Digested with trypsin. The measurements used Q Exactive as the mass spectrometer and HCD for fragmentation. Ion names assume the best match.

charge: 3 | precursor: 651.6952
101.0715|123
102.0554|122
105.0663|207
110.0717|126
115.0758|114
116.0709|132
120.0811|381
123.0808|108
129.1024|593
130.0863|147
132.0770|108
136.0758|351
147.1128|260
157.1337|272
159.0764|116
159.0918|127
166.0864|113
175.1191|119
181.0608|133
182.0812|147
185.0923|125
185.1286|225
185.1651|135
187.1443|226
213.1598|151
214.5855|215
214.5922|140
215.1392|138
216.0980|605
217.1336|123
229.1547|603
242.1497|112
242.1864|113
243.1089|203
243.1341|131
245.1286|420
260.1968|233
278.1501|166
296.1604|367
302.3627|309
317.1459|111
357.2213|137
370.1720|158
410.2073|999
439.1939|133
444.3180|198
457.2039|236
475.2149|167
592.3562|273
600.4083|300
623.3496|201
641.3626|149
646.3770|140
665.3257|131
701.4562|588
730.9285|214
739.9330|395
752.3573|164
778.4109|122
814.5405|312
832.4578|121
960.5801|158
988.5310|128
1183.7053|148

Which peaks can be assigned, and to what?
101.0715  imm Q
129.1024  y1-H2O
130.0863  y1-NH3
147.1128  y1
187.1443  y3 2+
216.0980  b2
242.1864  y2-H2O
260.1968  y2
278.1501  internal TPP-H2O
296.1604  internal TPP
317.1459  b3
370.1720  internal PSGQ
444.3180  y4
457.2039  b5-H2O
475.2149  b5
592.3562  y12 2+
600.4083  y6
701.4562  y7
730.9285  y15-H2O 2+
739.9330  y15 2+
752.3573  b8-H2O
814.5405  y8
1183.7053  y12

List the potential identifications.
* SQTGTPPTPSGQITGVALLK [secure]

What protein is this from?
Major outer membrane protein (JBK99_15245, A0AAN5Q3G7), residues 133 to 152; it is shared, with other genes numbering 4.

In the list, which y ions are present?
y1, y2, y3, y4, y6, y7, y8, y12 and y15.

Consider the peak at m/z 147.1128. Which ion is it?
The ion at m/z 147.1128 is y1, corresponding to the last residue (K), charge 1+.

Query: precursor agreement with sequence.
Error +3.0 ppm vs. calculated m/z 651.6932.